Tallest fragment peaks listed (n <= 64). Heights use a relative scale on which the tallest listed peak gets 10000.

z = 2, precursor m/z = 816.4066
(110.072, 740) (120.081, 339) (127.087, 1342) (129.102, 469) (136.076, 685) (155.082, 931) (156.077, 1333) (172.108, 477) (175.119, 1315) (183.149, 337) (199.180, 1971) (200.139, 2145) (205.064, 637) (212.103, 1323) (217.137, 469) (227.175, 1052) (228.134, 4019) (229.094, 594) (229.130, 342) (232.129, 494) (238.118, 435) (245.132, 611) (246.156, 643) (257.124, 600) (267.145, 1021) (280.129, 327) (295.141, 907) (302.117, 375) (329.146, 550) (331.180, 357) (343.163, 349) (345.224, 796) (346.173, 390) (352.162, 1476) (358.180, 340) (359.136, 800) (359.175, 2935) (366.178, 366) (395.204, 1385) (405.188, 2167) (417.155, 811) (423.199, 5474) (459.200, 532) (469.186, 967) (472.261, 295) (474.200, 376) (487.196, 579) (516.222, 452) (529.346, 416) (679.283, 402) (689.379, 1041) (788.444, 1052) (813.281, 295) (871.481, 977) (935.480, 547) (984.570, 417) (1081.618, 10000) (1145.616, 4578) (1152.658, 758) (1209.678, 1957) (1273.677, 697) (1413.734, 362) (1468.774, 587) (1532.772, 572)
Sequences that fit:
1) GPGM[Oxidation]GAPLM[Oxidation]VC[Carbamidomethyl]AIVAR (firm, 99%)
Error: -0.4 ppm
Observed mass: 1630.799 Da
Stretches of unproven order: G1-P2, G5-A6, P7-L8, A12-I13
Ions assigned: [(127.09, "a(2)"), (155.08, "b(2)"), (175.12, "y(1)"), (212.10, "b(3)"), (229.13, "y(2)-17"), (246.16, "y(2)"), (295.14, "b(4)-64"), (302.12, "int. PGM[Oxidation]"), (345.22, "y(3)"), (352.16, "b(5)-64"), (358.18, "int. PLM[Oxidation]"), (359.14, "b(4)"), (423.20, "b(6)-64"), (459.20, "a(6)"), (469.19, "b(6)-18"), (487.20, "b(6)"), (529.35, "y(5)"), (689.38, "y(6)"), (788.44, "y(7)"), (871.48, "y(8)-64"), (935.48, "y(8)"), (984.57, "y(9)-64"), (1081.62, "y(10)-64"), (1145.62, "y(10)"), (1152.66, "y(11)-64"), (1209.68, "y(12)-64"), (1273.68, "y(12)"), (1413.73, "y(14)-64")]

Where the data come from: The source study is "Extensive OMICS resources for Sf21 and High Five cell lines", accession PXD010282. The study covers Spodoptera frugiperda and Trichoplusia ni. Recorded for this sample: strain: Sf21; material: cells; extract: tryptic peptides, high pH reversed-phase prefractionated; method: MaxQuant Andromeda peak list, HCD FTMS. For digestion, trypsin was used. Peaks come from MaxQuant's processed lists, in which most multiply charged fragments are given as 1+.